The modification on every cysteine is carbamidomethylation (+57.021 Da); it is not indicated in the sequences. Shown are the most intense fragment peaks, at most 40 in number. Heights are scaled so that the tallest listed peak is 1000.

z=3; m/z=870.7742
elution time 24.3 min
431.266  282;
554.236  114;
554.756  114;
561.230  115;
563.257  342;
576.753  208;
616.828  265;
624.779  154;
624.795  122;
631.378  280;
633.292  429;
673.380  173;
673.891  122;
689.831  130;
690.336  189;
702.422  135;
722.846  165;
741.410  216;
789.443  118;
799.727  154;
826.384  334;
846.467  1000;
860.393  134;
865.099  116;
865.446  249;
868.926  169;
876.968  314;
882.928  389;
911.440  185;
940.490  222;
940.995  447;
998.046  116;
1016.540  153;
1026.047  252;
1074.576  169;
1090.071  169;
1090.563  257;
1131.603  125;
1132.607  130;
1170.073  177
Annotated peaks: 431.266 = y4; 561.230 = b5; 616.828 = y13^2; 631.378 = y6; 673.380 = y14^2; 702.422 = y7; 789.443 = y8; 846.467 = y9; 865.099 = parent-NH3^3; 940.490 = y19^2; 940.995 = y19^2+i; 1016.540 = y21-H2O^2; 1074.576 = y11; 1090.071 = y22^2; 1131.603 = y12; 1132.607 = y12+i; 1170.073 = y23^2
Peptide candidates:
1. LTGCEGIQGDVIITGDLGSASIANVK and a sodium ion in place of a proton (+21.982 Da), position not fixed by the fragments, probability 90%
Species: Pichia kudriavzevii

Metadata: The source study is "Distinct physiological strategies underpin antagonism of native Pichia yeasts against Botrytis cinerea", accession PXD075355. The study covers Pichia kudriavzevii and Pichia kluyveri. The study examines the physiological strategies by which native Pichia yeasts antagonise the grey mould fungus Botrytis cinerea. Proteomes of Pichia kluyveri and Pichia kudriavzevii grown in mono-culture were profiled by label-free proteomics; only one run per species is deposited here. Sample details: material: cells from culture; treatment: mono-culture. The protease used was trypsin. Recorded on timsTOF Pro.